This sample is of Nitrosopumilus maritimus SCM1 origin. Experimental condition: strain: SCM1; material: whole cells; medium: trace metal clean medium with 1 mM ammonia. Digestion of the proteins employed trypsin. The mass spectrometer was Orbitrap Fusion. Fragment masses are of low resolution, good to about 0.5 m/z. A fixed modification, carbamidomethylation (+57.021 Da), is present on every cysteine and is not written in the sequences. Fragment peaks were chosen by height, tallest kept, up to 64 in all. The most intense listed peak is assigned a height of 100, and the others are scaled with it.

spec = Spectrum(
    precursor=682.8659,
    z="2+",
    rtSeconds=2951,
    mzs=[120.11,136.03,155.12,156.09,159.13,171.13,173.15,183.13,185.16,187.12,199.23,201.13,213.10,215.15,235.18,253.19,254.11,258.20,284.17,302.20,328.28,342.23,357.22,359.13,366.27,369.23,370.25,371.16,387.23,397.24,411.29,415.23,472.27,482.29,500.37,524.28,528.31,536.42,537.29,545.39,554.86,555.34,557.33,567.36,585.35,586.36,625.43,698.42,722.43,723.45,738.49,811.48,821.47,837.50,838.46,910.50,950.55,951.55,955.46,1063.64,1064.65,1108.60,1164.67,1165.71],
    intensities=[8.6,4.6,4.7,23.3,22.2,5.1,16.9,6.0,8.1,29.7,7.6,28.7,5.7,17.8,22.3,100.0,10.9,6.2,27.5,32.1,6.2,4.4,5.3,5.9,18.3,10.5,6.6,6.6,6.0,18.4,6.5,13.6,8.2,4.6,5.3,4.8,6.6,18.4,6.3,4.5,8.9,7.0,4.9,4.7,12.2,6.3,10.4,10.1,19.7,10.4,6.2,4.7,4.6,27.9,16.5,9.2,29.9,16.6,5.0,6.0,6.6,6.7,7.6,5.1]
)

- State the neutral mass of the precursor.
  M = (m/z − 1.00728) × 2 = 1363.717 Da.

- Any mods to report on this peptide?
  The answer is no.

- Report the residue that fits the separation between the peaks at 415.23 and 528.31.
  Gap of 113.08 observed, consistent with residue mass 113.08 for leucine or isoleucine (L/I).

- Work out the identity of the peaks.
  156.09 -> y1, 159.13 -> imm(W), 173.15 -> a2, 183.13 -> b2-H2O, 201.13 -> b2, 235.18 -> y2-H2O, 253.19 -> y2, 284.17 -> b3-H2O, 302.20 -> b3, 366.27 -> y3, 387.23 -> a4, 397.24 -> b4-H2O, 415.23 -> b4, 500.37 -> a5, 528.31 -> b5, 536.42 -> y5, 537.29 -> y5 isotope, 625.43 -> b6-H2O, 722.43 -> y6, 723.45 -> y6 isotope, 811.48 -> b7-H2O, 837.50 -> y7, 838.46 -> y7 isotope, 950.55 -> y8, 951.55 -> y8 isotope, 1063.64 -> y9, 1164.67 -> y10, 1165.71 -> y10 isotope

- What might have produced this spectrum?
  AETLLDWGLLPH (high)